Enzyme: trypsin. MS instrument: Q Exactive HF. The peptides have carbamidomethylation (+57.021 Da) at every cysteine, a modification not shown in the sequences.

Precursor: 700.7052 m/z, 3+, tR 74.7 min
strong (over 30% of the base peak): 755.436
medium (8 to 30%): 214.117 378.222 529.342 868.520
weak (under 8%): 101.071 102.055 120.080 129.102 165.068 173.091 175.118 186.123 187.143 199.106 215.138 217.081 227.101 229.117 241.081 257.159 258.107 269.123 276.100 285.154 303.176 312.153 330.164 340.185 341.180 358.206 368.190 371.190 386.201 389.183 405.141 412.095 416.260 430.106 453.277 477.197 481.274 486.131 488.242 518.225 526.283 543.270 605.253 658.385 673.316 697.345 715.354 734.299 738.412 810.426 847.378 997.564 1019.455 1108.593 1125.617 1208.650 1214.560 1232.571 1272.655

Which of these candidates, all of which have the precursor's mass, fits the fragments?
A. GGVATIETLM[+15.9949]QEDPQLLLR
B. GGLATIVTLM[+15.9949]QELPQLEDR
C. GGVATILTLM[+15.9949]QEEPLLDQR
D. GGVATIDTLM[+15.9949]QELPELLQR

D, i.e. GGVATIDTLM[+15.9949]QELPELLQR. Compare the matched b and y ions: 4 for A, 1 for B, 5 for C and 16 for D.

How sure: 0.99
Marked peaks:
y1 +R	175.118
y2 +Q	303.176
y3 +L	416.260
y4 +L	529.342
y5 +E	658.385
y6 +P	755.436
y6++	378.222
y7 +L	868.520
y8 +E	997.564
y9 +Q	1125.617
y10 +M[+15.9949]	1272.655
b3 +GGV	214.117
b4 +A	285.154
b5 +T	386.201
b8 +IDT	715.354
b12	1232.571
y6-NH3	738.412
y9-NH3	1108.593
y10-CH4SO	1208.650
b5-H2O	368.190
b6-H2O	481.274
b8-H2O	697.345
b9-H2O	810.426
b12-H2O	1214.560
a3	186.123
a4	257.159
a5	358.206
AT internal	173.091
TI-CO internal	187.143
PE-CO internal	199.106
TI internal	215.138
DT internal	217.081
PE internal	227.101
ID internal	229.117
QE internal	258.107
M[+15.9949]Q internal	276.100
TID-H2O internal	312.153
TID internal	330.164
ELP internal	340.185
QEL internal	371.190
LM[+15.9949]Q internal	389.183
M[+15.9949]QE internal	405.141
DTLM[+15.9949] internal	477.197
LM[+15.9949]QE internal	518.225
Q immonium	101.071
E immonium	102.055